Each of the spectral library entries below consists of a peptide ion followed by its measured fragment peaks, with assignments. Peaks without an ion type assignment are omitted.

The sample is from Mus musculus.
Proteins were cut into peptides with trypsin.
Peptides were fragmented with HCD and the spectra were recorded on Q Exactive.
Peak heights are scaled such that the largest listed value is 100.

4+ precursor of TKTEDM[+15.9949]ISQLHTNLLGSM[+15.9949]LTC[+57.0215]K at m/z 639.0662
230.149	42 = b2
307.142	71 = y2
378.173	13 = y6++
408.191	56 = y3
466.239	13 = int SQLH
521.274	44 = y4
575.264	34 = b5
650.805	15 = b11++
658.305	15 = b6-CH4SO
668.311	15 = y5
704.294	15 = b6-H2O
722.297	23 = b6
748.366	84 = y7-CH4SO
749.359	66 = b13-H2O++
749.851	31 = b13-NH3++
758.355	93 = b13++
805.894	15 = b14-H2O++
812.363	100 = y7
814.896	60 = b14++
835.385	12 = b7
851.425	17 = y15-NH3++
925.446	23 = y8
Estimated probability: 0.99

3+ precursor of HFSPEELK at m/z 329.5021
70.066	100 = immonium P
74.060	1 = y1++
84.045	7 = immonium E-H2O
84.081	20 = immonium K-NH3
86.097	22 = immonium L/I
102.055	9 = immonium E
110.071	17 = immonium H
120.080	3 = immonium F
129.102	22 = y1-H2O
130.086	19 = y1-NH3
147.112	25 = y1
227.102	2 = int PE
235.107	2 = int FS
241.081	2 = int EE-H2O
242.185	2 = y2-H2O
257.138	5 = a2
259.092	2 = int EE
260.196	13 = y2
285.134	28 = b2
299.165	1 = y5-H2O++
354.155	9 = b3-H2O
356.144	2 = int PEE
371.228	13 = y3-H2O
372.165	35 = b3
389.239	3 = y3
500.270	13 = y4-H2O
518.281	2 = y4
Estimated probability: 0.99